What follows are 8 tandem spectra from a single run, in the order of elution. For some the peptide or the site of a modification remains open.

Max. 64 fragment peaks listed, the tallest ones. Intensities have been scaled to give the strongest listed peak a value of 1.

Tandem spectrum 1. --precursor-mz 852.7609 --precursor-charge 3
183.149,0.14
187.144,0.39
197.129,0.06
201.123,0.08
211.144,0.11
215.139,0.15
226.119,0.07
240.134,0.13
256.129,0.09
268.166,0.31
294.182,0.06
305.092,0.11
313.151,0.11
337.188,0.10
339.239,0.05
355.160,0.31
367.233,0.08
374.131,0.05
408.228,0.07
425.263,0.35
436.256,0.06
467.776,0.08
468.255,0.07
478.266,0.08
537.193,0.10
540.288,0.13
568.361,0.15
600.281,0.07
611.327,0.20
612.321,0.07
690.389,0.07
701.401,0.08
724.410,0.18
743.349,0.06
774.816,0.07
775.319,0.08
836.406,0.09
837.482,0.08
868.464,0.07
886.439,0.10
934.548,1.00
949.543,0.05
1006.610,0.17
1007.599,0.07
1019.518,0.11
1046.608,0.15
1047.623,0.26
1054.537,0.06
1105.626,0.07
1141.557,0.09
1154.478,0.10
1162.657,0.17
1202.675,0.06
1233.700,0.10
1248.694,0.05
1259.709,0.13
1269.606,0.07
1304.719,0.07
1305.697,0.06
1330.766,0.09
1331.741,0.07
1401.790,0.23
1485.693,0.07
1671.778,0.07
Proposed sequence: TLSGC(cam)VYGNSDPAADLPLLADHIR with an M+1 precursor (98%)
Assignments: 934.548 (y8), 187.144 (a2), 425.263 (y3), 355.160 (internal DPAA), 1047.623 (y9), 1401.790 (y13), 611.327 (y5), 724.410 (y6), 1162.657 (y10), 215.139 (b2), 183.149 (internal LP-CO), 540.288 (y4), 240.134 (internal PAA), 305.092 (internal SGC(cam)), 211.144 (internal LP), 1154.478 (b11), 1233.700 (y11), 701.401 (y13(2+)), 467.776 (y8(2+)), 201.123 (internal LS), 600.281 (b6-H2O), 1304.719 (y12), 197.129 (b2-H2O), 374.131 (internal GNSD)

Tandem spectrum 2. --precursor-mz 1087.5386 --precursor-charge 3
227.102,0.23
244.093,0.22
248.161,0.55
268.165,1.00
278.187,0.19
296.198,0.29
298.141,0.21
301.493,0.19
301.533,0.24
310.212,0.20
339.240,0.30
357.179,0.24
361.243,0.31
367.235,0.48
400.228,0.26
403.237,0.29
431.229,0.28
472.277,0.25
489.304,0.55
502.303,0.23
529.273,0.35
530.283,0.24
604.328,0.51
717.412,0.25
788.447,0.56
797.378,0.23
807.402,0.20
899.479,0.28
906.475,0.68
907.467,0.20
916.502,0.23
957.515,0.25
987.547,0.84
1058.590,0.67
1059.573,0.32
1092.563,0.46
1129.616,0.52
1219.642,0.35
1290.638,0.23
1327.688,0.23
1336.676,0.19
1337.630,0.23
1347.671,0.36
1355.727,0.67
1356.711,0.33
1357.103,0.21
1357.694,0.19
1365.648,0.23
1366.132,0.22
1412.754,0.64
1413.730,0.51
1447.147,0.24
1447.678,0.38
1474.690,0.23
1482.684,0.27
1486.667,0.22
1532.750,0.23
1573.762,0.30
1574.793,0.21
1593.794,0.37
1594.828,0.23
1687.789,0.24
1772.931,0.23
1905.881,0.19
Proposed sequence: VPVAYGYRWPTGPENC(cam)GPEAAAQAIDQITK with an M+1 precursor (85%) or VPVAYGYRWPTGPEN(deam)C(cam)GPEAAAQAIDQITK (10%)
A deamidated peptide is hard to tell from a heavier isotope of the unmodified one.
Assignments under the best match: 268.165 (internal PVA), 987.547 (y9), 906.475 (b8), 1355.727 (y13), 1058.590 (y10), 1412.754 (y14), 788.447 (y7), 248.161 (y2), 489.304 (y4), 1129.616 (y11), 604.328 (y5), 367.235 (b4), 1092.563 (b9), 1347.671 (b12), 361.243 (y3), 339.240 (a4), 1573.762 (b14), 296.198 (b3), 431.229 (internal PVAY), 899.479 (y8-NH3), 1482.684 (y27(2+)), 717.412 (y6), 472.277 (y4-NH3), 227.102 (internal PE), 1290.638 (b11), 916.502 (y8), 1365.648 (y25(2+)), 244.093 (internal EN), 298.141 (internal PEA), 278.187 (b3-H2O)

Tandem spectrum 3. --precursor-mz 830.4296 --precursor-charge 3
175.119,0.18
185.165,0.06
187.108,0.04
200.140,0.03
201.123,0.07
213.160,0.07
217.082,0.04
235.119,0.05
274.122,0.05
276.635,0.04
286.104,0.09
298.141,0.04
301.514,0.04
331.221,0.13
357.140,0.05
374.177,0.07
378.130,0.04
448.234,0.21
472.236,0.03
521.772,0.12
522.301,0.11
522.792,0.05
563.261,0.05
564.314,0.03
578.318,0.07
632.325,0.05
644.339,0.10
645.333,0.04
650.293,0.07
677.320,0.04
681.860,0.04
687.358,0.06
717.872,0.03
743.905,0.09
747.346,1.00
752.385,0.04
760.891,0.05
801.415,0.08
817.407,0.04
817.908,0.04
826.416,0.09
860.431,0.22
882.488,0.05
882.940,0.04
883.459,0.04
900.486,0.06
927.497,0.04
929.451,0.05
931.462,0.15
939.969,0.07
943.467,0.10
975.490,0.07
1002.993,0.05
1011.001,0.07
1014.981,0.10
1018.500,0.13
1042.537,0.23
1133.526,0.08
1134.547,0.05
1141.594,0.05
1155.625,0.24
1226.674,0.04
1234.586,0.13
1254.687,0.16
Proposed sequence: IC(cam)GLDRIDVLVTDSALPSDMAAR with an M+1 precursor (99%)
Assignments: 747.346 (y7), 1155.625 (b10), 1042.537 (b9), 860.431 (y8), 448.234 (y4), 175.119 (y1), 1254.687 (b11), 931.462 (y9), 1018.500 (y10), 521.772 (b9(2+)), 943.467 (b8), 1133.526 (y11), 374.177 (y7(2+)), 650.293 (y6), 201.123 (internal VT), 578.318 (b10(2+)), 213.160 (internal VL), 185.165 (internal VL-CO), 274.122 (b2), 563.261 (y5), 217.082 (internal TD), 472.236 (b8(2+))

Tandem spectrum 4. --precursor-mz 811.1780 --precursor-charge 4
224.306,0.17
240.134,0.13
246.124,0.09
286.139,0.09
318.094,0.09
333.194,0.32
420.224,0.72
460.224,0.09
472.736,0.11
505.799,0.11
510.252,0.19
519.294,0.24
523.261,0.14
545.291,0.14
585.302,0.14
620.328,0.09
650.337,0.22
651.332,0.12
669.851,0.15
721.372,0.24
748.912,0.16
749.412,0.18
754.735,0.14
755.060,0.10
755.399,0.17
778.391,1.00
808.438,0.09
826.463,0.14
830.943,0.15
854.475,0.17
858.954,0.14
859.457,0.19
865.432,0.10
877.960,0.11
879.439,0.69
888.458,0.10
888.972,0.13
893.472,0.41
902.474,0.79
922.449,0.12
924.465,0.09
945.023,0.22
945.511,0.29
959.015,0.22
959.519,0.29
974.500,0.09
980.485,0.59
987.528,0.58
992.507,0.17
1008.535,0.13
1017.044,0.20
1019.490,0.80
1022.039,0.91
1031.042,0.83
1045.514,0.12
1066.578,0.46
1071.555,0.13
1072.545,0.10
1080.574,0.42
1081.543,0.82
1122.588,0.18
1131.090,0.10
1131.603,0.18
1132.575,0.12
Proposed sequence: VVDDRLGVPLRFEYGSLGSVTTTGAMVSWK with an M+1 precursor (99%)
Assignments: 778.391 (y7), 1022.039 (b19-H2O(2+)), 1031.042 (b19(2+)), 1081.543 (y10), 902.474 (b16(2+)), 420.224 (y3), 879.439 (y8), 980.485 (y9), 987.528 (b18(2+)), 1080.574 (b20(2+)), 893.472 (b16-H2O(2+)), 333.194 (y2), 959.519 (b17(2+) isotope), 721.372 (y6), 519.294 (y4), 650.337 (y5), 959.015 (b17(2+)), 859.457 (b15(2+) isotope), 749.412 (b13(2+) isotope), 1122.588 (b21-NH3(2+)), 854.475 (b8), 755.399 (b7), 748.912 (b13(2+)), 585.302 (b5), 858.954 (b15(2+)), 1131.090 (b21(2+))

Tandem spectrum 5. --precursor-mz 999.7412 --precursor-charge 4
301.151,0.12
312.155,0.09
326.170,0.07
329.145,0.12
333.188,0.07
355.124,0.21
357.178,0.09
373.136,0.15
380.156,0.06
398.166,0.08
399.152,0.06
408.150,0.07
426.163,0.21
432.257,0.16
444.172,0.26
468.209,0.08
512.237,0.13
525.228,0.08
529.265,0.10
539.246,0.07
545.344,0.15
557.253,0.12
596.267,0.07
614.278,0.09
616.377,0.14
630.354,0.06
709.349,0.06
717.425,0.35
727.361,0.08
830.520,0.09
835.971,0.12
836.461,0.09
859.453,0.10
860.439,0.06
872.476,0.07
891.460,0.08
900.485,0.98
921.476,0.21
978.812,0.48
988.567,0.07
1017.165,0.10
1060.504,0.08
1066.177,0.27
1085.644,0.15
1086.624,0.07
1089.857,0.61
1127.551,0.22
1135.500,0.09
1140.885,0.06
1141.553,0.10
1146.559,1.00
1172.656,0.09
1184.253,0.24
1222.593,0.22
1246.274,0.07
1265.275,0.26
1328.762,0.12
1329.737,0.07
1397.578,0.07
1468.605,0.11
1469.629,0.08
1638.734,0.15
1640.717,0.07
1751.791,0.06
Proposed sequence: AEGADLGLAFDGDADRC(cam)FVVDERGEGVSPSAITALVASR with an M+2 precursor (99%)
Assignments: 1146.559 (y33(3+)), 900.485 (y18(2+)), 1089.857 (y31(3+)), 978.812 (y28(3+)), 717.425 (y7), 1066.177 (y30(3+)), 444.172 (b5), 1265.275 (y37(3+)), 1184.253 (y34(3+)), 1222.593 (y35(3+)), 1127.551 (y32(3+)), 921.476 (y26(3+)), 426.163 (b5-H2O), 432.257 (y4), 373.136 (internal EGAD), 545.344 (y5), 1085.644 (y11), 616.377 (y6), 557.253 (b6), 1328.762 (y14), 329.145 (b4), 301.151 (a4), 835.971 (y17(2+)), 529.265 (a6), 1017.165 (y29(3+)), 859.453 (y24(3+)), 357.178 (internal GADL), 830.520 (y8), 1172.656 (y12), 614.278 (b7), 727.361 (b8), 1060.504 (b11), 333.188 (y3), 1246.274 (y36(3+)), 596.267 (b7-H2O), 539.246 (b6-H2O), 988.567 (y10), 709.349 (b8-H2O)

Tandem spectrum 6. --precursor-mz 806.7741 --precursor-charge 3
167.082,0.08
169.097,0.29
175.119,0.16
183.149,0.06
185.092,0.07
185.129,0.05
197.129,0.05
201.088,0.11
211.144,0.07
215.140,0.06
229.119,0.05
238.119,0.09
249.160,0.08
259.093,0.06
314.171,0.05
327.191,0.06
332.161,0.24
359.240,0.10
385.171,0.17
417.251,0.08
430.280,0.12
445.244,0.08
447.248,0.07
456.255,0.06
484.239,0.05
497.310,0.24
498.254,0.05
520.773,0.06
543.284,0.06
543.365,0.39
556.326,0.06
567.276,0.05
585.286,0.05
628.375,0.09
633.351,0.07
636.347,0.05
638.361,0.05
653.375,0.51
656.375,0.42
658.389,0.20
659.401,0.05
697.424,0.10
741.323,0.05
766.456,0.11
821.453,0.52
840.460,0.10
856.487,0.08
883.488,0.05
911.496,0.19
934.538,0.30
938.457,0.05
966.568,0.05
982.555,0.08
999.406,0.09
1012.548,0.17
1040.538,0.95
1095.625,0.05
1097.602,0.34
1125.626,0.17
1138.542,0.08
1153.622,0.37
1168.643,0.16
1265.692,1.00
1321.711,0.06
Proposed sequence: no reliable match

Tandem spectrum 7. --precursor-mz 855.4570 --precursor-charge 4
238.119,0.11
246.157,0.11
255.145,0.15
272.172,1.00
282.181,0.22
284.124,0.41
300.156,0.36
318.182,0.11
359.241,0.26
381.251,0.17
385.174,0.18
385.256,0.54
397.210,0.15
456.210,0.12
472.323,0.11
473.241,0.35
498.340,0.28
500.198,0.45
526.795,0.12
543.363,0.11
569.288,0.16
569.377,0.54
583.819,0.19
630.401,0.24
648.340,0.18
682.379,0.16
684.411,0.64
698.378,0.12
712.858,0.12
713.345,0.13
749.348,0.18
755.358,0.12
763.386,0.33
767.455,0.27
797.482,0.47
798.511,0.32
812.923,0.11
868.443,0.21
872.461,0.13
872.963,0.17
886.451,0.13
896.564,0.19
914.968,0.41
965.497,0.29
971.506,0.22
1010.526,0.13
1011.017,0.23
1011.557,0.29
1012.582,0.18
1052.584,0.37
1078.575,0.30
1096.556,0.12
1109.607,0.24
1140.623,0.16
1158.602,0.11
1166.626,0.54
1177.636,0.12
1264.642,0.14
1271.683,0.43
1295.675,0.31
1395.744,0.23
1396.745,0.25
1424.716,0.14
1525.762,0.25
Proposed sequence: DLAPADTALLDPALVLGFVTEEGGPTSHSAILAR with an M+1 precursor (99%)
Assignments: 1166.626 (y12), 914.968 (y18(2+)), 284.124 (internal PAD), 1052.584 (y10), 300.156 (b3), 763.386 (y15(2+)), 1295.675 (y13), 767.455 (y7), 359.241 (y3), 1525.762 (y15), 630.401 (y6), 1109.607 (y11), 971.506 (y19(2+)), 282.181 (internal LAP), 868.443 (b9), 583.819 (y12(2+)), 648.340 (y13(2+)), 385.174 (internal PADT), 381.251 (internal PALV), 397.210 (b4), 1264.642 (b13), 1424.716 (y14), 886.451 (y17(2+)), 456.210 (internal PADTA), 1096.556 (b11), 755.358 (b8), 712.858 (y14(2+)), 526.795 (y10(2+)), 812.923 (y16(2+)), 318.182 (internal LGF), 543.363 (y5), 472.323 (y4), 246.157 (y2)

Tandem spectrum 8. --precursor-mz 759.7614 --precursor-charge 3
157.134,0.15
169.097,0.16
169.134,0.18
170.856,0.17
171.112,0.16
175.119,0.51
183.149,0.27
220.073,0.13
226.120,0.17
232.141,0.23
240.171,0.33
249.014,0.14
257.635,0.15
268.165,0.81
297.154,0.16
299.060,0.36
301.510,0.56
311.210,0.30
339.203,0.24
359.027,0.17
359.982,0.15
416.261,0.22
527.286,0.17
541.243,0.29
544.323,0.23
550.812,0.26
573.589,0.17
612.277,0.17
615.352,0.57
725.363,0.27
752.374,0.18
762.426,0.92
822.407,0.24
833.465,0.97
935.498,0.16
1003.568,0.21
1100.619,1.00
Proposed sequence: GIPLPAWADALAPGIAFAQAIGR with an M+1 precursor (99%)
Assignments: 1100.619 (y11), 833.465 (y8), 762.426 (y7), 268.165 (b3), 615.352 (y6), 175.119 (y1), 240.171 (a3), 541.243 (internal PAWAD), 550.812 (y11(2+)), 339.203 (internal LAPG), 232.141 (y2), 544.323 (y5), 416.261 (y4), 1003.568 (y10), 612.277 (internal PAWADA), 226.120 (internal APG), 527.286 (y5-NH3), 171.112 (b2), 169.097 (internal PA)

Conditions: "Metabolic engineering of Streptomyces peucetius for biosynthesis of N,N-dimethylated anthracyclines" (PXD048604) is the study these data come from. Material from Streptomyces peucetius subsp. caesius was analysed. Enzyme used for proteolysis: trypsin. Spectra were acquired by HCD fragmentation; the instrument was Q Exactive HF.